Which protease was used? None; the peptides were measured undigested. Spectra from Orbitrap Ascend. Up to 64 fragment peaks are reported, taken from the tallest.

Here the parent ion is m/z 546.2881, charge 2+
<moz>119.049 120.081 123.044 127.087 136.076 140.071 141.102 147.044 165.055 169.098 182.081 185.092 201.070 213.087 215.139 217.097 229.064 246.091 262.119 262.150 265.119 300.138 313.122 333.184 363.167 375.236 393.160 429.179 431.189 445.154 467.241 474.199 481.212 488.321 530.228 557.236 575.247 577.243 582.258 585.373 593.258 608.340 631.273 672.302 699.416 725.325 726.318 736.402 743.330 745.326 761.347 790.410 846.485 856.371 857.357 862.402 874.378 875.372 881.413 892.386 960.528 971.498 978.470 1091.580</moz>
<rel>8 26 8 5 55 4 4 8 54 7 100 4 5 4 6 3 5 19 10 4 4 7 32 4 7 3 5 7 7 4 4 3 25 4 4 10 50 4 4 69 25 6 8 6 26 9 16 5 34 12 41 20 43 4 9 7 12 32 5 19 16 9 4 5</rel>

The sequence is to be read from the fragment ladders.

The precursor's neutral mass is 1090.562 Da, given m/z 546.2881 and charge 2+.

y series | from C-terminus | start H2O + H+ (19.018):
y2 262.150: +243.132 = a gap consistent with D + K, or R + S
y3 375.236: +113.086 = L/I
y4 488.321: +113.085 = L/I
y5 585.373: +97.052 = P
y6 699.416: +114.043 = N
y7 846.485: +147.069 = F
y8 960.528: +114.043 = N
Mass difference, last y ion to MH+: 131.04 = M

b ions read from the N-terminal end; the starting point is a proton (1.007):
b2 246.091: +245.084 = a gap consistent with M + N
b3 393.160: +147.069 = F

These steps get as far as MNFNPLL[243.132 Da], leaving the gaps open. Mass does not tell L from I, so L stands for either.

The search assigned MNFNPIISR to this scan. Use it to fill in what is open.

SR accounts for the 243.132 gap (calc. 243.133).
Whole peptide: calculated 1090.559 Da, measured 1090.562.

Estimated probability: 99%
Marked peaks: 120.081 (imm(F)); 229.064 (b2-NH3); 246.091 (b2); 262.150 (y2); 375.236 (y3); 393.160 (b3); 488.321 (y4); 585.373 (y5); 699.416 (y6); 846.485 (y7); 960.528 (y8)